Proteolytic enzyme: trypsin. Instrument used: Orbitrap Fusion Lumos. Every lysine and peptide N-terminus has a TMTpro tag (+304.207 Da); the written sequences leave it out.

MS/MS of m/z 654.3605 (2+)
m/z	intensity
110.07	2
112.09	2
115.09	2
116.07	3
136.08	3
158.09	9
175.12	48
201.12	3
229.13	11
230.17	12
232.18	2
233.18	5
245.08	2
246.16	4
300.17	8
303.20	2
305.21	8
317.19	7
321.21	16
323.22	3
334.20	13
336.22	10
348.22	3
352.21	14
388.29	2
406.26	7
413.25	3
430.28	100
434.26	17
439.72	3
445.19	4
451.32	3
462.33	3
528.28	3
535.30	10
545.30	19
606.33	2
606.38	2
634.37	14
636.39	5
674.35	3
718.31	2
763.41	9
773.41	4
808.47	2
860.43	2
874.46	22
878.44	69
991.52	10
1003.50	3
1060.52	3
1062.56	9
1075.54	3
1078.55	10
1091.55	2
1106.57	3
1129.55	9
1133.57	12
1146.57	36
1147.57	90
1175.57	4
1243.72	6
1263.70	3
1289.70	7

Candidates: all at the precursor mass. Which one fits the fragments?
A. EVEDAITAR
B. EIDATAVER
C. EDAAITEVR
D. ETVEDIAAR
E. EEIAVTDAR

Option D, ETVEDIAAR.

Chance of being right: 0.99
Labelled peaks: 430.28: y4+, 878.44: b5+, 175.12: y1+, 874.46: y8+, 545.30: y5+, 434.26: b1+, 634.37: b3+, 229.13: y2-NH3+, 535.30: b2+, 991.52: b6+, 763.41: b4+, 158.09: y1-NH3+, 1062.56: b7+, 300.17: y3-NH3+, 305.21: intact tag, 406.26: a1+, 317.19: y3+, 445.19: int TVED, 246.16: y2+, 773.41: y7+, 201.12: int TV, 528.28: y5-NH3+, 413.25: y4-NH3+, 674.35: y6+, 245.08: int ED, 112.09: Imm-R-NH3, 860.43: b5-H2O+, 606.38: a3+